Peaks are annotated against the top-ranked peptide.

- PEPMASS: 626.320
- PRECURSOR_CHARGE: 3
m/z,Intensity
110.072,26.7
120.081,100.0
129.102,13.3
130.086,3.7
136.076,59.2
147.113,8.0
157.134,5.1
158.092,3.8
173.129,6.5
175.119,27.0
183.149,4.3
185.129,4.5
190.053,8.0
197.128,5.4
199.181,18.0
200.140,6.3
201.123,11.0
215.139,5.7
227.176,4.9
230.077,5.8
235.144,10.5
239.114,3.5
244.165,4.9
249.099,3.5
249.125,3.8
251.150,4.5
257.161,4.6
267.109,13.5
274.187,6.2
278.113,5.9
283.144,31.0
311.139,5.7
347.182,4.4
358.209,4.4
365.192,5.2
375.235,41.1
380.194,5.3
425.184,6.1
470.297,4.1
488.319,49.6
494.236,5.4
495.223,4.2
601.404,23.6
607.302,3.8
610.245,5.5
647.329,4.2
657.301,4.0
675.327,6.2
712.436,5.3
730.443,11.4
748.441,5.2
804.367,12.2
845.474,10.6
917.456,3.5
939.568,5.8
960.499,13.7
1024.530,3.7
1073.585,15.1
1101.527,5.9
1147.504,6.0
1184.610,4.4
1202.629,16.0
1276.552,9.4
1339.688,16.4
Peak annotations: y1 +R = 175.119, y2 +V = 274.187, y3 +T = 375.235, y4 +I = 488.319, y5 +L = 601.404, y6 +E = 730.443, y7 +D = 845.474, y8 +D = 960.499, y9 +I = 1073.585, y10 +E = 1202.629, y11 +H = 1339.688, b2 +FY = 311.139, b3 +N = 425.184, b5 +IH = 675.327, b6 +E = 804.367, b7 +I = 917.456, b9 +DD = 1147.504, b10 +E = 1276.552, y1-NH3 = 158.092, y2-NH3 = 257.161, y3-NH3 = 358.209, y6-H2O = 712.436, y10-H2O = 1184.610, a2 = 283.144, a5 = 647.329, internal TV-CO = 173.129, internal IT-H2O = 197.128, internal LI-CO = 199.181, internal TV = 201.123, internal IT = 215.139, internal LI = 227.176, internal HE-CO = 239.114, internal HE-H2O = 249.099, internal IH = 251.150, internal HE = 267.109, internal YN = 278.113, internal NIH = 365.192, internal IHE = 380.194, internal NIHE = 494.236, internal HEID = 495.223, H immonium = 110.072, F immonium = 120.081, Y immonium = 136.076
Assignment: FYNIHEIDDELITVR - firm, 99%
Modifications: none
Molecular formula: C85H129N21O27
Monoisotopic mass: 1875.9367 Da
Cleavages seen: 13 of 14
Order not fixed by the main ion series: F1-Y2

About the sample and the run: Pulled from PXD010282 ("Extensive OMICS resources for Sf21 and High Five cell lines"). The study covers Spodoptera frugiperda and Trichoplusia ni. Protease: trypsin. These are deconvoluted peaks, so an ion of higher charge, the precursor included, can appear at its 1+ m/z.